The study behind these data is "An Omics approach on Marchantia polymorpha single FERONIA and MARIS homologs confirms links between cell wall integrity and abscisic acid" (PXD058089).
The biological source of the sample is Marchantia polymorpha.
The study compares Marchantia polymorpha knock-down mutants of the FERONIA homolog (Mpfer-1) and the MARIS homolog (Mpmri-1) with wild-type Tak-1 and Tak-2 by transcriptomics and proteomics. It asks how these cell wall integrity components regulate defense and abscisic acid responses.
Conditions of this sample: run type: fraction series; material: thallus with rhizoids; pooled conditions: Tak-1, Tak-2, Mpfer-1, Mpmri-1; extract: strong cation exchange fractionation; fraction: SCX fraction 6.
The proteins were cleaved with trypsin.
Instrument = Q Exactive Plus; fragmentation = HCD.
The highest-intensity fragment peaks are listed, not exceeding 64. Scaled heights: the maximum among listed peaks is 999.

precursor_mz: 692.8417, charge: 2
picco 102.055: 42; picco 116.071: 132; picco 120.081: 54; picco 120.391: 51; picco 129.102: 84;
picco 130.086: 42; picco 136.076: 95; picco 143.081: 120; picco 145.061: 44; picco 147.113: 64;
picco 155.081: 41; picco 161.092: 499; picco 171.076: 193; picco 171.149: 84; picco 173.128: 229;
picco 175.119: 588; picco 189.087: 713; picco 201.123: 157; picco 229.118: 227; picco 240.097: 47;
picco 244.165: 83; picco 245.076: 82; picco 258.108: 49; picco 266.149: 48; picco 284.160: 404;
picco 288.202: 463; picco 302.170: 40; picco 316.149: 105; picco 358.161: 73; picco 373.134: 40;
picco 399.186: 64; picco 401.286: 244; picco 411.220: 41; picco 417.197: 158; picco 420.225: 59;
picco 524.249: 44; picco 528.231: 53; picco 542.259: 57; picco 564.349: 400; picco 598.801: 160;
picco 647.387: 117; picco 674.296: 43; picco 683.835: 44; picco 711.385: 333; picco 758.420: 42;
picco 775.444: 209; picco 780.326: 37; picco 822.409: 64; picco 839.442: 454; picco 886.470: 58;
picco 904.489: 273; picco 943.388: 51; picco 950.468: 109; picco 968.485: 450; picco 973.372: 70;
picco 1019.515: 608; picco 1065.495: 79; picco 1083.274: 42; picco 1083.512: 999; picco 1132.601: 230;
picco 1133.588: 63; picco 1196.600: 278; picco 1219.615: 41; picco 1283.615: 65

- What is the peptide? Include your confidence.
  1. TSLDEQM[+15.9949]YLLR - 99%

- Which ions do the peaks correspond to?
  {"imm. E": 102.055, "imm. Y": 136.076, "a(2)": 161.092, "b(2)-18": 171.076, "internal SL-28": 173.128, "y(1)": 175.119, "b(2)": 189.087, "internal SL": 201.123, "internal LD": 229.118, "internal EQ-18": 240.097, "internal DE": 245.076, "internal EQ": 258.108, "b(3)-18": 284.160, "y(2)": 288.202, "b(3)": 302.170, "internal SLD": 316.149, "internal LDE": 358.161, "internal DEQ": 373.134, "b(4)-18": 399.186, "y(3)": 401.286, "b(4)": 417.197, "y(6)(2+)": 420.225, "b(5)-18": 528.231, "y(8)(2+)": 542.259, "y(4)": 564.349, "y(9)(2+)": 598.801, "y(5)-64": 647.387, "b(6)": 674.296, "p-18(2+)": 683.835, "y(5)": 711.385, "y(6)-64": 775.444, "y(6)-17": 822.409, "y(6)": 839.442, "y(7)-64": 904.489, "y(7)-18": 950.468, "y(7)": 968.485, "y(8)-64": 1019.515, "y(8)-18": 1065.495, "y(8)": 1083.512, "y(9)-64": 1132.601, "y(9)": 1196.600, "y(10)": 1283.615}

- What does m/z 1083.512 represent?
  Assignment for m/z 1083.512: y(8), i.e. the last 8 residues (DEQMYLLR), charge 1+.